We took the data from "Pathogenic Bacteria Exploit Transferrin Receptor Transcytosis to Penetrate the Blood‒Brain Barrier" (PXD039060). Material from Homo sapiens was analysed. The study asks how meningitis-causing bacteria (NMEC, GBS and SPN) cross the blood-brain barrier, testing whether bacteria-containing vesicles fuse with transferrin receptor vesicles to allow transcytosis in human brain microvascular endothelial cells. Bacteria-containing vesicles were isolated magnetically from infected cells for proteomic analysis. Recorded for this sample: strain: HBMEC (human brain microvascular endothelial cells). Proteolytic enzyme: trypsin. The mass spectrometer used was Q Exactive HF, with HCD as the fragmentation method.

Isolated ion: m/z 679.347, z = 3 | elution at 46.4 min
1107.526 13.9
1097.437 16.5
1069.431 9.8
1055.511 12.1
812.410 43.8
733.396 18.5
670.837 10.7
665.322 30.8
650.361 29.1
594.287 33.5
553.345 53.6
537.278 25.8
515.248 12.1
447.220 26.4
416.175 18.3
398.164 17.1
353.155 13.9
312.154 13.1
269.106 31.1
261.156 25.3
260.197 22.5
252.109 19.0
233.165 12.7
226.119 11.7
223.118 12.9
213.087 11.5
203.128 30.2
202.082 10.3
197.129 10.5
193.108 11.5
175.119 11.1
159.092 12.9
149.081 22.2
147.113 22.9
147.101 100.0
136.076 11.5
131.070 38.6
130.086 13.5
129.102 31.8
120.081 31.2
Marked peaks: 147.113: y(1); 261.156: y(2); 447.220: y(4); 594.287: y(5); 665.322: y(6); 1055.511: y(10); 252.109: b(2); 353.155: b(3); 537.278: b(5); 650.361: b(6); 129.102: y(1)-18; 130.086: y(1)-17; 733.396: b(7)-18; 1107.526: b(11)-18; 120.081: F immonium
Plausible peptides: {"NHTLALTETGSVFAFGENK": "99%"}
PTMs: none
Elemental formula: C90H138N24O30
Matched intensity: 38%
Bond coverage: 10 of 18
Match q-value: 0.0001
Protein: Protein RCC2 (RCC2, Q9P258)
Protein positions: 212-230
Taxon: Homo sapiens
Precursor neutral mass: 2035.019 Da
Order not shown by the fragments: N1-H2, L4-A5, T7-T9, G10-F13, G16-E17